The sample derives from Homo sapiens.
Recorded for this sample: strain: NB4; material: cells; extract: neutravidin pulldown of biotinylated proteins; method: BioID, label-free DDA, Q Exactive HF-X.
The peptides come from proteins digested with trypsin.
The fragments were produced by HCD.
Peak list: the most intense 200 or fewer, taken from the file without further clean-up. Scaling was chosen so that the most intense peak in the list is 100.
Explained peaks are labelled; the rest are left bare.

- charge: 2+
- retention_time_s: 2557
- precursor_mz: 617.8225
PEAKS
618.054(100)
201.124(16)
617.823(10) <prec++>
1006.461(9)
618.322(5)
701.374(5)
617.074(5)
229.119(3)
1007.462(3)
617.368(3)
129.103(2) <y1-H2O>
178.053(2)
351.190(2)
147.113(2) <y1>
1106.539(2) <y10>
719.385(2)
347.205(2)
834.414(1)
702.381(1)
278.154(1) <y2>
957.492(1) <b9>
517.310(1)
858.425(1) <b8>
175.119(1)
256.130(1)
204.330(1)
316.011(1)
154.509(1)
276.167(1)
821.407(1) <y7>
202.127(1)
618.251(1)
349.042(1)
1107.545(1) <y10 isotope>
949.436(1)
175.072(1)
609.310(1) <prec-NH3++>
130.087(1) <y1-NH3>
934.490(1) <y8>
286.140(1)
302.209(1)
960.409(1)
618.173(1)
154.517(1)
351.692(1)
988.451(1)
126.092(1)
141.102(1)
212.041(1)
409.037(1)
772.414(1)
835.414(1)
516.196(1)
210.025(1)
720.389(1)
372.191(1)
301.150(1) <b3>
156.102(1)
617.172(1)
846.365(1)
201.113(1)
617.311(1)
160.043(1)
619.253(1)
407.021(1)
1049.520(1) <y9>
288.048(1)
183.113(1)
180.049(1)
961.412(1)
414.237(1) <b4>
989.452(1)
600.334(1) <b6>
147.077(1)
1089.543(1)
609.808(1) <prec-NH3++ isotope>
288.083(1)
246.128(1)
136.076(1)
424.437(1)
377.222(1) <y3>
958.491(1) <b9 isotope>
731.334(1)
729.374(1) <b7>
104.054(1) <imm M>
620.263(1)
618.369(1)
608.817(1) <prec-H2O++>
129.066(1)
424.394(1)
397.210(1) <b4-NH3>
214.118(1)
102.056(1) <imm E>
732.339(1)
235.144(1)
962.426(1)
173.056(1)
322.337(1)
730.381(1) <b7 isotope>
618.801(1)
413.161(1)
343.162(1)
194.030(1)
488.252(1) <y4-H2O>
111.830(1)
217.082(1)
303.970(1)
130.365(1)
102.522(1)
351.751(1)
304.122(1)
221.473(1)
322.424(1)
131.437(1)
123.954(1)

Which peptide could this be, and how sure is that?
KGDLSVEEVMK
Match confidence: very strong, 99%